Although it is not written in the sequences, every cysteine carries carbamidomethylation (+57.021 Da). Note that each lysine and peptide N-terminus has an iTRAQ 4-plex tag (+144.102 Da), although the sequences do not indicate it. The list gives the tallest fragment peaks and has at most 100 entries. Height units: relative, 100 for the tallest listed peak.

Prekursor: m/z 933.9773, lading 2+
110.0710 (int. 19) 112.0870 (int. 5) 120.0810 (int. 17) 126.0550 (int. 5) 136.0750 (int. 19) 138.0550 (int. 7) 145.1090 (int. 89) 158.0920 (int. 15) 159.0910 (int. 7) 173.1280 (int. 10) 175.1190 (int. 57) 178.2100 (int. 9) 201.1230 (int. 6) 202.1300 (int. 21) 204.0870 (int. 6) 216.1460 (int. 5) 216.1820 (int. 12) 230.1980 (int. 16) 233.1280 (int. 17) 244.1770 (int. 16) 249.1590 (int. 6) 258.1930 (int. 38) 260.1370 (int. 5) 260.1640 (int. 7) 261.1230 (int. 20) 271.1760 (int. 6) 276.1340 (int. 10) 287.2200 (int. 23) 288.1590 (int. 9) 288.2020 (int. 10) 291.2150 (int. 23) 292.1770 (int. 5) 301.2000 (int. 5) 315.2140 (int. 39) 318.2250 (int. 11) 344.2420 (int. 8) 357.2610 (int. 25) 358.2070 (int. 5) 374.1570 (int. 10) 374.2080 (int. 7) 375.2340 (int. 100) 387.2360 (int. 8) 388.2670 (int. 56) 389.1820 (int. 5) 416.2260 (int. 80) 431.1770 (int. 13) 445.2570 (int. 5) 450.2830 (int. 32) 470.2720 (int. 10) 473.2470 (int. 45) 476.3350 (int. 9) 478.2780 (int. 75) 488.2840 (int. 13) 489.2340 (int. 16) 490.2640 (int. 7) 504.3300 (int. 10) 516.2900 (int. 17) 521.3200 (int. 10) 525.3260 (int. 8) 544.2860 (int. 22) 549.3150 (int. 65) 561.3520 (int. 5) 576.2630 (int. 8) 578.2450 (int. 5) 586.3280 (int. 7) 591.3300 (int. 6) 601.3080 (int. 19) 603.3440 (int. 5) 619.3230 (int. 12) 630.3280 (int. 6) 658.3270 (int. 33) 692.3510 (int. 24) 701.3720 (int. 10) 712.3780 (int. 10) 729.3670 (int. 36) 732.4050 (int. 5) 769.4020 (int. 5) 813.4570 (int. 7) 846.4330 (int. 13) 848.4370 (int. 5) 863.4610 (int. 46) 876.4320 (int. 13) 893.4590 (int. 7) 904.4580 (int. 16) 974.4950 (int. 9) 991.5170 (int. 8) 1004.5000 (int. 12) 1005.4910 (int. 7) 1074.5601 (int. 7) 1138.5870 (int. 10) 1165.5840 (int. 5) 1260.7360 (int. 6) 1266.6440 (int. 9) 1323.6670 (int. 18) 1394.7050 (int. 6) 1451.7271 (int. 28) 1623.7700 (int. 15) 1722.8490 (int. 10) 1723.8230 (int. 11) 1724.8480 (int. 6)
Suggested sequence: VGDGAGGAFQPYLDSLR
Confidence: confident
Alternatives: none found
Theoretical neutral mass: 1865.9394 Da
Intensity explained: 54%
Source protein: Signal recognition particle receptor subunit beta (Srprb, P47758)
Residues: 9-25
Stretches of unproven order: P11-Y12
Assigned peaks: 175.12 is y1, 288.20 is y2, 375.23 is y3, 490.26 is y4, 603.34 is y5, 863.46 is y7, 991.52 is y8, 1138.59 is y9, 1266.64 is y11, 1323.67 is y12, 1394.71 is y13, 1451.73 is y14, 1623.77 is y16, 244.18 is b1, 301.20 is b2, 416.23 is b3, 473.25 is b4, 544.29 is b5, 601.31 is b6, 658.33 is b7, 729.37 is b8, 876.43 is b9, 1004.50 is b10, 158.09 is y1-NH3, 271.18 is y2-NH3, 358.21 is y3-NH3, 846.43 is y7-NH3, 974.50 is y8-NH3, 216.18 is a1, 516.29 is a5, 630.33 is a7, 701.37 is a8, 848.44 is a9, 173.13 is int(SL-CO), 201.12 is int(SL), 233.13 is int(PY-CO), 261.12 is int(PY), 276.13 is int(FQ), 374.21 is int(PYL), 389.18 is int(QPY), 489.23 is int(PYLD), 576.26 is int(PYLDS), 112.09 is Imm-R-NH3, 120.08 is Imm-F, 136.08 is Imm-Y, 145.11 is intact tag

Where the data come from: The sample comes from Mus musculus. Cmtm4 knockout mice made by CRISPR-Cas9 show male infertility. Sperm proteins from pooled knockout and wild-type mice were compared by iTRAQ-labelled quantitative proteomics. Proteolytic enzyme: trypsin. Data were collected on Q Exactive.